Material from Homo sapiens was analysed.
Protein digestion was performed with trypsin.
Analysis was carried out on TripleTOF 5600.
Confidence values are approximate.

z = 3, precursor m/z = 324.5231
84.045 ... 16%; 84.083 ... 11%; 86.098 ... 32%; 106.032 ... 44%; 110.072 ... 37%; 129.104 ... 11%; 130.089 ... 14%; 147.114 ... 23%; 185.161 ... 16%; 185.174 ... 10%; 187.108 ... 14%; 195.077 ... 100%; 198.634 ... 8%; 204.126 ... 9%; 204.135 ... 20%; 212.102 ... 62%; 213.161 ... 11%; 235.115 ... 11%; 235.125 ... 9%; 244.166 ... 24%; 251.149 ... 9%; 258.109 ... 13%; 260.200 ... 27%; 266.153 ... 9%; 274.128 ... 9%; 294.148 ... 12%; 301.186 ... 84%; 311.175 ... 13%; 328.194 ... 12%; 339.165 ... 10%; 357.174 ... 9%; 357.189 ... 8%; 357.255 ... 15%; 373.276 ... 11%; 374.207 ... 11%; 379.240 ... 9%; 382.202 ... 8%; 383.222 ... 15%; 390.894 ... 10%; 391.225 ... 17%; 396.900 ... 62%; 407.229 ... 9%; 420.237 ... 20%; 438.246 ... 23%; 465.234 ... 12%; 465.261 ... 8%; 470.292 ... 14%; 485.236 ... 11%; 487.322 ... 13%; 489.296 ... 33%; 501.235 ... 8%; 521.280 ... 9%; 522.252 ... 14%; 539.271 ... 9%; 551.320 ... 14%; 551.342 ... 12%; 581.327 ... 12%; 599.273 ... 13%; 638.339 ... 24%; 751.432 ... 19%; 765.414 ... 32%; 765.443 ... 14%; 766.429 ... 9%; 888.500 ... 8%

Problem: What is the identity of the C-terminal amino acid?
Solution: Lysine [K].

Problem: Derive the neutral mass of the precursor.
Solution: 970.547 Da, which is the difference m/z − 1.00728 multiplied by 3.

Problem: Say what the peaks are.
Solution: 147.114 -> y1 | 260.200 -> y2 | 373.276 -> y3 | 487.322 -> y4 | 244.166 -> y4++ | 258.109 -> b2 | 357.174 -> b3 | 485.236 -> b4 | 599.273 -> b5 | 129.104 -> y1-H2O | 130.089 -> y1-NH3 | 470.292 -> y4-NH3 | 339.165 -> b3-H2O | 84.045 -> E-H2O immonium | 86.098 -> L/I immonium

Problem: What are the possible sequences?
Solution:
* QEVQNLIK - 99%

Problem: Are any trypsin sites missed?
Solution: No site was missed.

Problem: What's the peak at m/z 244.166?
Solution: At m/z 244.166 the ion is y4++, which denotes the last 4 residues (NLIK), charge 2+.

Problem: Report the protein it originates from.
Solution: Dihydropyrimidinase-related protein 3 (DPYSL3, Q14195), residues 150 to 157.